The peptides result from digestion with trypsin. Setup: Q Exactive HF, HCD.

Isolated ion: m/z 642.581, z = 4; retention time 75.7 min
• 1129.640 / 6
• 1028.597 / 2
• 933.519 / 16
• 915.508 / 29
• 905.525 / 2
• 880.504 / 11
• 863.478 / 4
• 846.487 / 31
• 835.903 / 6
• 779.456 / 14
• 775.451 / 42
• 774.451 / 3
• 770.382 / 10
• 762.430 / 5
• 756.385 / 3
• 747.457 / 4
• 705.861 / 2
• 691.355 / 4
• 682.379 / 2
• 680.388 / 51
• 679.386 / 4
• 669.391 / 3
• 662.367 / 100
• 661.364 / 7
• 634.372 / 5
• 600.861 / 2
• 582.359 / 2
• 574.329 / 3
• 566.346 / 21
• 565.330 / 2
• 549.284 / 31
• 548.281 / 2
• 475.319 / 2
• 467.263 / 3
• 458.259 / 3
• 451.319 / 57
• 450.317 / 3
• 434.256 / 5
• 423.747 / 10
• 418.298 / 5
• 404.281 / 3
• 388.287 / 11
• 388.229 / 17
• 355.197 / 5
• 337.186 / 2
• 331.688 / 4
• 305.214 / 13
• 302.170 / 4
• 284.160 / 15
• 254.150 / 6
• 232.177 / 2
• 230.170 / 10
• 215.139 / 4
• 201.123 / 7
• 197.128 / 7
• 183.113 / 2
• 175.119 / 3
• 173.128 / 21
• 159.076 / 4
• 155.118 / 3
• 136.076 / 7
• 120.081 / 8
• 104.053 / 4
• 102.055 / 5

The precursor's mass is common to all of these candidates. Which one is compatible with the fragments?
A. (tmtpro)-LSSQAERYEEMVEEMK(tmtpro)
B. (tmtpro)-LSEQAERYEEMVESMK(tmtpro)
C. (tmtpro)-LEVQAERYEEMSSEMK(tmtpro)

Best fit: B
Matched b and y ions by option: 3 for A, 9 for B and 3 for C.

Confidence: 99%
Peak identities: 102.055 = imm(E), 104.053 = imm(M), 136.076 = imm(Y), 305.214 = whole tag, 418.298 = b1, 451.319 = y1, 565.330 = y2-NH3, 582.359 = y2, 634.372 = b3, 669.391 = y3, 705.861 = b9(2+), 762.430 = b4, 770.382 = b10(2+), 835.903 = b11(2+)